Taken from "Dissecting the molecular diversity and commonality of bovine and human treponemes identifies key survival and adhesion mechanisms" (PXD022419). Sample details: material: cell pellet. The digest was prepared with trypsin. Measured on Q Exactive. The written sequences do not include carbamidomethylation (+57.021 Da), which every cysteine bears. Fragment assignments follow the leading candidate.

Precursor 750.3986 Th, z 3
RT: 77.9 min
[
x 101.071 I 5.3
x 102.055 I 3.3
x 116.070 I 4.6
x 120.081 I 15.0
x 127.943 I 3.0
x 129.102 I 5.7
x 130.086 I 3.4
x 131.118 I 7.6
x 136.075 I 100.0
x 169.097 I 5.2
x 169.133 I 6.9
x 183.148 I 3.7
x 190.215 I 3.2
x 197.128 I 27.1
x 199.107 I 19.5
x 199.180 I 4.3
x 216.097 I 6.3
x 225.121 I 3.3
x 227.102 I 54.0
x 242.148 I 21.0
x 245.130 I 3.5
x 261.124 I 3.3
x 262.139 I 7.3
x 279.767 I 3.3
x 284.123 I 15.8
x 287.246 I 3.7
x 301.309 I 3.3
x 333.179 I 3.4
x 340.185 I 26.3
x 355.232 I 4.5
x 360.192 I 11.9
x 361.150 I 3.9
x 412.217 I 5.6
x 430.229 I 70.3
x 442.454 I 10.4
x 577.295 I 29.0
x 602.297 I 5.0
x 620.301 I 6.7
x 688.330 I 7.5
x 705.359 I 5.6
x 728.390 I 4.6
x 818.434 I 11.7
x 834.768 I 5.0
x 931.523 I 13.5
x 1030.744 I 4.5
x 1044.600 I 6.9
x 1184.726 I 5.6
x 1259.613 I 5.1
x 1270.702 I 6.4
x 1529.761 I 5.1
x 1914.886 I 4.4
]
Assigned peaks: y2 +DK = 262.139, y3 +A = 333.179, y4 +P = 430.229, y5 +F = 577.295, y6 +Q = 705.359, y7 +L = 818.434, y8 +L = 931.523, y9 +I = 1044.600, y11 +PE = 1270.702, b2 +LQ = 242.148, b5 +NTY = 620.301, y1-H2O = 129.102, y1-NH3 = 130.086, y4-H2O = 412.217, y6-NH3 = 688.330, b2-NH3 = 225.121, b5-H2O = 602.297, int. PA = 169.097, int. PV-CO = 169.133, int. PV = 197.128, int. PE-CO = 199.107, int. NT = 216.097, int. PE = 227.102, int. FP = 245.130, int. YP = 261.124, int. PAD = 284.123, int. PEI = 340.185, int. LLQ = 355.232, int. YPV = 360.192, imm(Q) = 101.071, imm(E) = 102.055, imm(F) = 120.081, imm(Y) = 136.075
Rank 1: LQNTYPVYPEILLQFPADK (0.99)
PTMs: none
Elemental formula: C107H161N23O30
Precursor mass error: -1.8 ppm
Bond coverage: 11 of 18
Protein: Uncharacterized protein (HMPREF9195_00888, A0AA87NR89)
Location: 819-837
Measured neutral mass: 2248.174 Da
Stretches of unproven order: L1-Q2, N3-Y5, P6-Y8, P9-E10, D18-K19